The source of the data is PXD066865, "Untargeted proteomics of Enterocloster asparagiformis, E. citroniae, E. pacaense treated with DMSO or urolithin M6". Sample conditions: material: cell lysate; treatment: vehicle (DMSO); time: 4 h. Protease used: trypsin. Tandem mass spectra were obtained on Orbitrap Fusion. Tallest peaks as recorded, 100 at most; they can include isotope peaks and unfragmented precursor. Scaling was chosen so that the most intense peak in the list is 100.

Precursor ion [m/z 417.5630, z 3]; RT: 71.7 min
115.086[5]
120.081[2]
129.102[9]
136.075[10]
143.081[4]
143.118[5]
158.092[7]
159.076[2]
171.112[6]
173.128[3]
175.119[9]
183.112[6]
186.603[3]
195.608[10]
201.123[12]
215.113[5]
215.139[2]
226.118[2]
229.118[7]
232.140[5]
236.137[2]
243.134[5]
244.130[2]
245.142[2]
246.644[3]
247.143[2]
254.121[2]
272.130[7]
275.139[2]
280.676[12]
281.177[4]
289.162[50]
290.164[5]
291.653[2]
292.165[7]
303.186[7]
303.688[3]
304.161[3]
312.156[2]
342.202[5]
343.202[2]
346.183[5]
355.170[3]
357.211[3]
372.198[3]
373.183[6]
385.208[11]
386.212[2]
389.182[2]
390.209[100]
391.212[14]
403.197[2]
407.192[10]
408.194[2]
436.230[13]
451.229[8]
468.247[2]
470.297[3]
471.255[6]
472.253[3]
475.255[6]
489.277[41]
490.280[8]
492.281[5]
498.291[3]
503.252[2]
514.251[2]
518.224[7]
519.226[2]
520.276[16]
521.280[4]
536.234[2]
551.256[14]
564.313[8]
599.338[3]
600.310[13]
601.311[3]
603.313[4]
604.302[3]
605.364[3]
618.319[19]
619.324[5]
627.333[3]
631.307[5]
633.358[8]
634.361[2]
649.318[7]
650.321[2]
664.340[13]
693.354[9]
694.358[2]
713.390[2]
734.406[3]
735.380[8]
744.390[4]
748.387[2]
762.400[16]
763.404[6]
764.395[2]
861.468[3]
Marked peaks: y1 (175.12), y2 (232.14), y3 (289.16), y4 (390.21), y4^2+ (195.61), y5 (489.28), y5^2+ (245.14), y6 (618.32), b2 (292.17), b3 (407.19), b4 (520.28), b5 (633.36), b6 (762.40), b7 (861.47), y1-NH3 (158.09), y2-NH3 (215.11), y4-H2O (372.20), y4-NH3 (373.18), y4-H2O^2+ (186.60), y5-H2O^2+ (236.14), y6-H2O (600.31), y7-H2O (713.39), y9-H2O^2+ (471.26), b2-NH3 (275.14), b3-H2O (389.18), b4-NH3 (503.25), b6-H2O (744.39), a4 (492.28), a5 (605.36), a6 (734.41), int. TG (159.08), int. VT-CO (173.13), int. VT-H2O (183.11), int. VT (201.12), int. LE-CO (215.14), int. DI (229.12), int. LE (243.13), int. KD (244.13), int. DIL (342.20), int. KDI (357.21), int. KDIL (470.30), imm Y (136.08), y3 13C (290.16), int. DIL 13C (343.20), y4 13C (391.21), b3 13C (408.19), y5 13C (490.28), b4 13C (521.28), y6-H2O 13C (601.31), y6 13C (619.32), b5 13C (634.36), b6 13C (763.40)
Top candidate: YKDILEVTGGR
Estimated probability: 0.99
Modifications: none
Matched intensity: 67%
Bond coverage: 9 of 10
Observed mass: 1249.667 Da
Residues whose order the peaks leave open: Y1-K2